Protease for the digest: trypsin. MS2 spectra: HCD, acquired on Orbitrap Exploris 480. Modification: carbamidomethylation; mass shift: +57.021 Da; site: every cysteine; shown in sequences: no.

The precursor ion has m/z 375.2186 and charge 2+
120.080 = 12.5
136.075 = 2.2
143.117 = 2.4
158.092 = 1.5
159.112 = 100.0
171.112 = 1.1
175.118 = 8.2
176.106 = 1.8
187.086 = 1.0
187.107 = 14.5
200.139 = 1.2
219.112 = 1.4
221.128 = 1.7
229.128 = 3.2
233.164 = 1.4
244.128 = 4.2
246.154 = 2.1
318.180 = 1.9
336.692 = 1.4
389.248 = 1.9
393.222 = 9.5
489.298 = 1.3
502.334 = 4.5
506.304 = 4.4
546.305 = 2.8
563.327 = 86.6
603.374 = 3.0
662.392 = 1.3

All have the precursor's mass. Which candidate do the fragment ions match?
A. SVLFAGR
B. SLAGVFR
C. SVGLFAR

Chosen: C (SVGLFAR). How many b and y ions does each candidate match? 4 for A, 2 for B and 8 for C.

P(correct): 99%
Peaks accounted for:
120.080	imm F
143.117	internal-GL-CO
158.092	y1-NH3
159.112	a2
171.112	internal-GL
175.118	y1
187.107	b2
219.112	internal-FA
229.128	y2-NH3
244.128	b3
246.154	y2
318.180	internal-GLF
393.222	y3
506.304	y4
546.305	y5-NH3
563.327	y5
662.392	y6